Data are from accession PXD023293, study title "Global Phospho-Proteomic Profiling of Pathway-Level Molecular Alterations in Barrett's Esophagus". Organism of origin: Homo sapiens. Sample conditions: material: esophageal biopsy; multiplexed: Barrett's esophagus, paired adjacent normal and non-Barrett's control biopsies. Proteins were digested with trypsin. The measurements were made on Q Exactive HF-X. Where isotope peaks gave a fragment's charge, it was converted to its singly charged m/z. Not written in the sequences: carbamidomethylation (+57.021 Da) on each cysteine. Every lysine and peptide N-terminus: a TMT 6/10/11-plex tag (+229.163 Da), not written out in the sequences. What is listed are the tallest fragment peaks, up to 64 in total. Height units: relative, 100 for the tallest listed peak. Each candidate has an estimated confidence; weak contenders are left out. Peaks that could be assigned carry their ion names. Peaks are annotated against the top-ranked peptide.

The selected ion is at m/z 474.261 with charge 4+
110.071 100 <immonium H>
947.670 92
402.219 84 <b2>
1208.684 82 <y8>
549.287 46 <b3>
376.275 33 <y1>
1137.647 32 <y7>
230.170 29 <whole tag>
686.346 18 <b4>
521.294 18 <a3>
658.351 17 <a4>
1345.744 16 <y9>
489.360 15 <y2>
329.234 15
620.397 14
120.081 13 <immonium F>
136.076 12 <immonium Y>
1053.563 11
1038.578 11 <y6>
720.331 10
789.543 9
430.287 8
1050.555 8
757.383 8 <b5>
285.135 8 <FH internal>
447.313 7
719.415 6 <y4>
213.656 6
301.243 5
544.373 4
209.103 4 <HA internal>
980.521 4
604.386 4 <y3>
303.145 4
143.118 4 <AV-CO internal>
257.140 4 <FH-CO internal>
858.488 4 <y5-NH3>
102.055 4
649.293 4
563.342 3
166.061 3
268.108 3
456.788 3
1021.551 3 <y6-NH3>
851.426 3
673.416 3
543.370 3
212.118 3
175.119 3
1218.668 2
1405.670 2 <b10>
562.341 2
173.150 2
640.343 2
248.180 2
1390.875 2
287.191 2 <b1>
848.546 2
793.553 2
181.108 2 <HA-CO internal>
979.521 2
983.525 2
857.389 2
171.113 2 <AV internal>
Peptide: GN[Deamidated]FHAVYRDDLK (prob. 99%)
Backbone bonds with an ion: 10 of 11; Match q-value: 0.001; Protein match: Protein S100-A8 (S100A8, P05109); Protein positions: 24-35; Protein's organism: Homo sapiens; Observed mass: 1893.015 Da; Stretches of unproven order: Y7-R8